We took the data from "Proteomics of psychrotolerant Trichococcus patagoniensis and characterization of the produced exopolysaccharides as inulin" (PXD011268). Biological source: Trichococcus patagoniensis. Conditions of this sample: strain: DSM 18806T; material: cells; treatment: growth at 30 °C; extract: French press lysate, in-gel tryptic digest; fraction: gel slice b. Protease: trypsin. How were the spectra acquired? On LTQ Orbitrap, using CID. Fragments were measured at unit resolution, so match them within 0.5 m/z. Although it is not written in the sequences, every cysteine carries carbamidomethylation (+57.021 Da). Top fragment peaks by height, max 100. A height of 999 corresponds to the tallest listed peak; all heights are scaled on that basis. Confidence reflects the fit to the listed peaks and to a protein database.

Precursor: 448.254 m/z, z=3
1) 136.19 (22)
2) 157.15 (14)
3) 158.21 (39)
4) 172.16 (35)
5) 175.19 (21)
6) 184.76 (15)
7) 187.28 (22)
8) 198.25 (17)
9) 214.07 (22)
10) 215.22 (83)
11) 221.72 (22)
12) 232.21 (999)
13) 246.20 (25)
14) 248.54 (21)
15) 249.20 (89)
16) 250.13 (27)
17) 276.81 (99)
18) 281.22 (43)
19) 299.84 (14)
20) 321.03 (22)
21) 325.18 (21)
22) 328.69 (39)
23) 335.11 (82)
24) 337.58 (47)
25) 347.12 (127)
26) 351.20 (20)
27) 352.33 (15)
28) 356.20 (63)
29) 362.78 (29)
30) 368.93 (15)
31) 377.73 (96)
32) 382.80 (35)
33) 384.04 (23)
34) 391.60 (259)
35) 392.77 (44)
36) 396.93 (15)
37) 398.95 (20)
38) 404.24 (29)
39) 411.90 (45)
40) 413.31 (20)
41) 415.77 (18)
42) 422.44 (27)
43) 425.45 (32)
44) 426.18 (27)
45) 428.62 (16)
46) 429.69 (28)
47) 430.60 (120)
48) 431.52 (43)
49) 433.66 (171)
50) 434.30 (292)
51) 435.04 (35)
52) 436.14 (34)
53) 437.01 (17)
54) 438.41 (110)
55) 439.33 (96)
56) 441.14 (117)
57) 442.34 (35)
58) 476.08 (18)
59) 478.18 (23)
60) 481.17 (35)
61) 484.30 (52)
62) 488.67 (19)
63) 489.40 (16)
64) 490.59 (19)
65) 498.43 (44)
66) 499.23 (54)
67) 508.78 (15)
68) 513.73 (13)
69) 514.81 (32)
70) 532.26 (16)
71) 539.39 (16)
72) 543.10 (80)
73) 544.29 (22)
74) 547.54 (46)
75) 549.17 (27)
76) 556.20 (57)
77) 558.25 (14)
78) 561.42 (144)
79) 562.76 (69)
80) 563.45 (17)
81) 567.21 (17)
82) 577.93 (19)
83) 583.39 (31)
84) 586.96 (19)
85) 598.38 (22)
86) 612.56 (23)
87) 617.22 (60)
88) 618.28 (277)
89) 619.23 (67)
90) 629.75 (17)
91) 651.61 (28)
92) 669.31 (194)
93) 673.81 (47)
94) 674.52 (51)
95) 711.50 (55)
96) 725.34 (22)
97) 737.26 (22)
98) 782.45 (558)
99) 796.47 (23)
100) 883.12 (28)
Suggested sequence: GLGRDVALITDGR
P(correct): 0.99
Calculated monoisotopic mass: 1341.7365 Da
Source protein: Dihydroxy-acid dehydratase (ilvD, A0A2T5IPE6)
Order not shown by the fragments: G1-D5, I9-T10
Ions assigned: 175.19 (y1), 232.21 (y2), 347.12 (y3), 561.42 (y5), 674.52 (y6), 499.23 (b5), 598.38 (b6), 669.31 (b7), 335.11 (b7^2), 782.45 (b8), 215.22 (y2-NH3), 391.60 (b8^2 or y11^3)